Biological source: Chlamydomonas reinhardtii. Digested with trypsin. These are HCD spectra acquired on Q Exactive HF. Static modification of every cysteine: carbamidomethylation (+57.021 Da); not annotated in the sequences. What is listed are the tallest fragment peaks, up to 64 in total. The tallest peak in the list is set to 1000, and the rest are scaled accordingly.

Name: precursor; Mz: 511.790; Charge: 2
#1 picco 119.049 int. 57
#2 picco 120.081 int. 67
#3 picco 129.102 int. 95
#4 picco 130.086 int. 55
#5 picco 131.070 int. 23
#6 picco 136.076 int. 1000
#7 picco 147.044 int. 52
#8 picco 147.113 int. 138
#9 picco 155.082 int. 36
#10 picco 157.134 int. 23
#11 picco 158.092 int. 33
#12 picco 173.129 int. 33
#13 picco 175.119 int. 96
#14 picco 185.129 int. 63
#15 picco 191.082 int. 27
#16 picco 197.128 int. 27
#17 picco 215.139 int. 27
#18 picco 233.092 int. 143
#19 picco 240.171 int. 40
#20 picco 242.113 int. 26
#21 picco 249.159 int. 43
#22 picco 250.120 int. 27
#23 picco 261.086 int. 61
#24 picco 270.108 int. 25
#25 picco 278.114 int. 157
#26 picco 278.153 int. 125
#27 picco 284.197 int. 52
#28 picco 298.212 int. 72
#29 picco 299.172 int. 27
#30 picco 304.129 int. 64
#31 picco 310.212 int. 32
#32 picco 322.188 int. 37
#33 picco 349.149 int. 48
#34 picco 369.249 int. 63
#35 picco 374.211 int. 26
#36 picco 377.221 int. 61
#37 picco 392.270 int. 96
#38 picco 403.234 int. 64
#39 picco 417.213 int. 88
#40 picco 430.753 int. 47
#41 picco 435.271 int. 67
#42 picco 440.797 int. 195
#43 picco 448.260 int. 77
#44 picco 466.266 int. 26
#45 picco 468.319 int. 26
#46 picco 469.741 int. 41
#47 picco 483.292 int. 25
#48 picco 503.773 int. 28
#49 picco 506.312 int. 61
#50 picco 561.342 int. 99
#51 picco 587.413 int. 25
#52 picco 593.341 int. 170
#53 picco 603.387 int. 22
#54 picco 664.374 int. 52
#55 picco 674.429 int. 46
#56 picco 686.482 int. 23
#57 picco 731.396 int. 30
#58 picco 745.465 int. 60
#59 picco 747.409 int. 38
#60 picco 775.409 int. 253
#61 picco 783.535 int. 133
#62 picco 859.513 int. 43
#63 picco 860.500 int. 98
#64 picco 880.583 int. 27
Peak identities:
- y1-18, 129.102
- y1-17, 130.086
- Y immonium, 136.076
- y1, 147.113
- int AL-28, 157.134
- int AL, 185.129
- a2, 250.120
- b2-17, 261.086
- b2, 278.114
- y2, 278.153
- int LAV, 284.197
- int ALL, 298.212
- int NAL, 299.172
- b3, 349.149
- int ALLA, 369.249
- y3, 377.221
- y4, 448.260
- y5, 561.342
- y6, 674.429
- y7, 745.465
- y8, 859.513
Leading candidate: YNALLAVMK, 99%
Mods: none; Chemical formula: C47H79N11O12S; Theoretical neutral mass: 1021.5630 Da; Intensity explained: 48%; Taxon: Chlamydomonas reinhardtii; Precursor neutral mass: 1021.565 Da; Order not shown by the fragments: none